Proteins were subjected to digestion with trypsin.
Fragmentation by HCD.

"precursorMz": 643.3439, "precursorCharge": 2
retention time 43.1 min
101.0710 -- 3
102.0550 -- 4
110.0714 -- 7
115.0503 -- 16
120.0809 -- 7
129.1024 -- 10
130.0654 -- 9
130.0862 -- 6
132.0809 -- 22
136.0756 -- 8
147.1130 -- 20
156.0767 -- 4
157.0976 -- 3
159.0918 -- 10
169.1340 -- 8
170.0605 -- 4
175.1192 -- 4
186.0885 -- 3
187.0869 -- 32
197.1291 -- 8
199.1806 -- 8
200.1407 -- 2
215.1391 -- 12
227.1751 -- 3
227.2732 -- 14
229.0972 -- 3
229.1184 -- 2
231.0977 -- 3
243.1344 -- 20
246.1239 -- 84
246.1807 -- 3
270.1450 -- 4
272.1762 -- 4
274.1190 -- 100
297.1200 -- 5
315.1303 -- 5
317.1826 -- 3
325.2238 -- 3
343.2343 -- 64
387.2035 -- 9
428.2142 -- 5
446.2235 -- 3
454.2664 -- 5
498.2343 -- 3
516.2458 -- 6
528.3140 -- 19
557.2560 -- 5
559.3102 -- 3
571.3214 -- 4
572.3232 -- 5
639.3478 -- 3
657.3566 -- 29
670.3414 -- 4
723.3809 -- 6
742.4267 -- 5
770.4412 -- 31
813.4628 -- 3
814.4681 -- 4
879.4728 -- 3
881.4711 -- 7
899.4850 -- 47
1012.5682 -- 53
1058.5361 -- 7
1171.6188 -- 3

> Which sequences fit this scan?
1) SWLEIEGQPVK [99%]

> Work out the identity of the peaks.
147.1130 is y1, 246.1807 is y2, 343.2343 is y3, 528.3140 is y5, 657.3566 is y6, 770.4412 is y7, 899.4850 is y8, 1012.5682 is y9, 274.1190 is b2, 387.2035 is b3, 516.2458 is b4, 129.1024 is y1-18, 130.0862 is y1-17, 325.2238 is y3-18, 454.2664 is y4-17, 639.3478 is y6-18, 881.4711 is y8-18, 498.2343 is b4-18, 246.1239 is a2, 169.1340 is internal PV-28, 186.0885 is internal GQ, 197.1291 is internal PV, 215.1391 is internal LE-28, 243.1344 is internal LE, 297.1200 is internal EGQ-18, 315.1303 is internal EGQ, 428.2142 is internal IEGQ, 101.0710 is immonium Q, 102.0550 is immonium E, 159.0918 is immonium W

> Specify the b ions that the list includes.
b2, b3 and b4.

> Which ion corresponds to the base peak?
At m/z 274.1190: b2, corresponding to the first 2 residues (SW), charge 1+.

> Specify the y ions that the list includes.
y1, y2, y3, y5, y6, y7, y8 and y9.